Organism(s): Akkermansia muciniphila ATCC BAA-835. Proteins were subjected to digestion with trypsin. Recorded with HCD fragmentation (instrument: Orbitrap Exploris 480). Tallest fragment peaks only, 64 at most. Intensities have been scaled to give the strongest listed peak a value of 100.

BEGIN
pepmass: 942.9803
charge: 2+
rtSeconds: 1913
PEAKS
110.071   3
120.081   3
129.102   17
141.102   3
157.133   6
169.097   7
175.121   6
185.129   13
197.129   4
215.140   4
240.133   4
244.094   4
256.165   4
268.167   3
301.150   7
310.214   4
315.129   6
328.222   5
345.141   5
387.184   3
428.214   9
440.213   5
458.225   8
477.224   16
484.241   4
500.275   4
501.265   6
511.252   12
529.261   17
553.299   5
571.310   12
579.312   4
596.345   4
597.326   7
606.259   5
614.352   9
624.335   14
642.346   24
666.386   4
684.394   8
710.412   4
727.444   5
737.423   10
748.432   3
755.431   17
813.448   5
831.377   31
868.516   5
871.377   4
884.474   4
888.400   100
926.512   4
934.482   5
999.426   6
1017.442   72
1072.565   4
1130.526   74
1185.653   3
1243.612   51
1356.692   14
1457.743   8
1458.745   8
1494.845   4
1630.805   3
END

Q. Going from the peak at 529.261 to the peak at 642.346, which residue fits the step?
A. Gap of 113.085 observed, consistent with residue mass 113.084 for leucine or isoleucine (L/I).

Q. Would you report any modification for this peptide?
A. No, nothing to report.

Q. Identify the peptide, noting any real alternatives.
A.
  LAAGDTLLLEGPQEGMNR: firm, 99%

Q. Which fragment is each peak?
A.
175.121 → y1 +R
477.224 → y4 +GMN
831.377 → y7 +PQE
888.400 → y8 +G
1017.442 → y9 +E
1130.526 → y10 +L
1243.612 → y11 +L
1356.692 → y12 +L
1457.743 → y13 +T
185.129 → b2 +LA
256.165 → b3 +A
428.214 → b5 +GD
529.261 → b6 +T
642.346 → b7 +L
755.431 → b8 +L
868.516 → b9 +L
871.377 → y8-NH3
999.426 → y9-H2O
511.252 → b6-H2O
624.335 → b7-H2O
737.423 → b8-H2O
157.133 → a2
501.265 → a6
614.352 → a7
197.129 → int TL-H2O
215.140 → int TL
244.094 → int AGD
310.214 → int TLL-H2O
315.129 → int QEG
328.222 → int TLL
345.141 → int AGDT
387.184 → int GDTL
1458.745 → y13 iso1